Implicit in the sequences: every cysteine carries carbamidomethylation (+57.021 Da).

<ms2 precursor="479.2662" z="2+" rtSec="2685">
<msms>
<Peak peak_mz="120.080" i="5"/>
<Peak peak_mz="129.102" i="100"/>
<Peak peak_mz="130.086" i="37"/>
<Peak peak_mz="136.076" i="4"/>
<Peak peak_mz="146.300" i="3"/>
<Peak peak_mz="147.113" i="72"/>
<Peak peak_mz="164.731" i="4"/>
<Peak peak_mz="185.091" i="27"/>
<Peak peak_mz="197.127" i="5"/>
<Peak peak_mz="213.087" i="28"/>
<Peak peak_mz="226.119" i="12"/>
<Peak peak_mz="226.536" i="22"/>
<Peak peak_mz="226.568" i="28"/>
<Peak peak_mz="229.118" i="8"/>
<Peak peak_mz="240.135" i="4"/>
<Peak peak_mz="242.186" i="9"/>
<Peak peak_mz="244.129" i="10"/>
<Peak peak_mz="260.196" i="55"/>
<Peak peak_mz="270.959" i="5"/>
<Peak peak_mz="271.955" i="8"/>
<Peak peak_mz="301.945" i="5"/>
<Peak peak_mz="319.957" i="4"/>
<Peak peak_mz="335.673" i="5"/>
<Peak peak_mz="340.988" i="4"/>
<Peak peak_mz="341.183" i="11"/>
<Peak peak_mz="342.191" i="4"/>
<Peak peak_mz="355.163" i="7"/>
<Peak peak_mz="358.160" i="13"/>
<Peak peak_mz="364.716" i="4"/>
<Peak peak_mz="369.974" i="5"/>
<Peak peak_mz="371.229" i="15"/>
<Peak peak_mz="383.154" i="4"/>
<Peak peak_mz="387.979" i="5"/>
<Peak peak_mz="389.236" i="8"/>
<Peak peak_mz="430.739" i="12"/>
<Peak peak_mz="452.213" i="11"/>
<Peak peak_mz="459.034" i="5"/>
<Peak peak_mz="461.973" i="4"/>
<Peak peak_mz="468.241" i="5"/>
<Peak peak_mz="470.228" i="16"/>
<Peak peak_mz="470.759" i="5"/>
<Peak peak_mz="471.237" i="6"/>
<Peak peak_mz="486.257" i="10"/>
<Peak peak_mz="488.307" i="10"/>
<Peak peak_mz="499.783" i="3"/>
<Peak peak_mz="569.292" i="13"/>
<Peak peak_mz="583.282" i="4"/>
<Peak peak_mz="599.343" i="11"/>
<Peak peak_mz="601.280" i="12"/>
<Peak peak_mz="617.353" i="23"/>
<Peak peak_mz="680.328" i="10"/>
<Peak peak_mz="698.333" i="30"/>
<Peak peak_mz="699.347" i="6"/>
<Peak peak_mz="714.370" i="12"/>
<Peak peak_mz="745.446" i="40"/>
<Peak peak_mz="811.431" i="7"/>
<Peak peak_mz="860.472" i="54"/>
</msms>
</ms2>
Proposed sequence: PDKEVEIK (0.99)
Calculated monoisotopic mass: 956.5179 Da; Cleavages seen: 7 of 7; Source protein: Ig-like domain (Group 3) (CBS1_04245, A0ABX5QRR5); Residues: 553-560; Species: Fervidobacterium changbaicum; Order not shown by the fragments: none
Peak annotations:
129.102 y(1)-H2O
130.086 y(1)-NH3
147.113 y(1)
185.091 a(2)
213.087 b(2)
229.118 int EV
242.186 y(2)-H2O
244.129 int DK
260.196 y(2)
341.183 b(3)
358.160 int EVE
364.716 y(6)-NH3++
371.229 y(3)-H2O
389.236 y(3)
430.739 y(7)++
452.213 b(4)-H2O
470.228 b(4)
486.257 int KEVE
488.307 y(4)
569.292 b(5)
599.343 y(5)-H2O
617.353 y(5)
680.328 b(6)-H2O
698.333 b(6)
745.446 y(6)
860.472 y(7)

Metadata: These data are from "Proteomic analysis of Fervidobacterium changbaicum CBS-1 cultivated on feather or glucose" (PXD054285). Sample from Fervidobacterium changbaicum. Sample conditions: strain: CBS-1; genome: CP026721. Proteins were digested with trypsin. The mass spectrometer was Orbitrap Exploris 480.